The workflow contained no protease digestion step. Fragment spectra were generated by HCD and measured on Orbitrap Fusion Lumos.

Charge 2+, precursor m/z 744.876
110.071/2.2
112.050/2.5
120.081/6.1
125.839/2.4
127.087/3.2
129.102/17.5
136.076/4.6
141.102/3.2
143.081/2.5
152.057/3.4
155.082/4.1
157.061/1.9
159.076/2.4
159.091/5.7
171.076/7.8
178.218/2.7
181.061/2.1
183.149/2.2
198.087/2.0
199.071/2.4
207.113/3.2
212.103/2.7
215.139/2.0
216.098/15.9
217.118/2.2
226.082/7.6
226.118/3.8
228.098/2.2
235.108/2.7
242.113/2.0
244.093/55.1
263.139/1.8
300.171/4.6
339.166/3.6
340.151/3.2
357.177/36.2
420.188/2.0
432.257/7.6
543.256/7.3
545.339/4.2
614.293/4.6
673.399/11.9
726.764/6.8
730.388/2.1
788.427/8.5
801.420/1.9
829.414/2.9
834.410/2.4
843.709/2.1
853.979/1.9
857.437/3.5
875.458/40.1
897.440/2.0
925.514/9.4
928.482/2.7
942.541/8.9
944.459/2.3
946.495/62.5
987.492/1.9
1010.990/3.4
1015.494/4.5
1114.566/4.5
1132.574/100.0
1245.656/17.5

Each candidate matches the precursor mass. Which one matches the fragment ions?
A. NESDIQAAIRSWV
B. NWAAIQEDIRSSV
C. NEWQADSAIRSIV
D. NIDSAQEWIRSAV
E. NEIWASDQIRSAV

E = NEIWASDQIRSAV.

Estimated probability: 99%
Annotation: y4 at 432.257; y5 at 545.339; y6 at 673.399; y7 at 788.427; y8 at 875.458; y9 at 946.495; y10 at 1132.574; y11 at 1245.656; b2 at 244.093; b3 at 357.177; b4 at 543.256; b5 at 614.293; y9-H2O at 928.482; y10-H2O at 1114.566; b2-H2O at 226.082; b3-H2O at 339.166; b3-NH3 at 340.151; a2 at 216.098; internal AS at 159.076; internal IW at 300.171; W immonium at 159.091